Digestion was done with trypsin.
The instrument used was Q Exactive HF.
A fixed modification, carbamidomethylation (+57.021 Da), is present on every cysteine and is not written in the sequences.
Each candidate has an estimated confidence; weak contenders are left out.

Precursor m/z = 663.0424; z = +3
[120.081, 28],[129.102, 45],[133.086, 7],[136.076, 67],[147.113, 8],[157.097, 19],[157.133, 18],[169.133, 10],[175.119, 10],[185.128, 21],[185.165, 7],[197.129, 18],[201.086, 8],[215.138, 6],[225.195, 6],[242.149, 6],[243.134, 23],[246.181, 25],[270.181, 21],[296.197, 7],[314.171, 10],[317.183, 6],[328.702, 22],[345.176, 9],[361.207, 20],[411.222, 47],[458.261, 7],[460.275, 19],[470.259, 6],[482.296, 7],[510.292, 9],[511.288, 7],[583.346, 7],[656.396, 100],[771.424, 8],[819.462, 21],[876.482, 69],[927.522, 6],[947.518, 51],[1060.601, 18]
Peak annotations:
147.11,y1 +K
246.18,y2 +V
361.21,y3 +D
460.28,y4 +V
656.40,y6 +PV
328.70,y6++
819.46,y7 +Y
876.48,y8 +G
947.52,y9 +A
1060.60,y10 +L
157.10,b2 +GV
270.18,b3 +I
470.26,b5 +EA
583.35,b6 +L
771.42,b8 +TS
129.10,a2
157.13,AL-CO internal
169.13,PV-CO internal
185.13,AL internal
197.13,PV internal
201.09,EA internal
215.14,LT internal
242.15,LAG internal
243.13,IE internal
296.20,PVV internal
314.17,IEA internal
345.18,TSGV internal
411.22,PVVD internal
510.29,PVVDV internal
136.08,Y immonium
Peptide matches:
1. GVIEALTSGVLAGYPVVDVK - 0.99
Theoretical neutral mass: 1986.1037 Da
Mass error: +0.8 ppm
Neutral mass: 1986.105 Da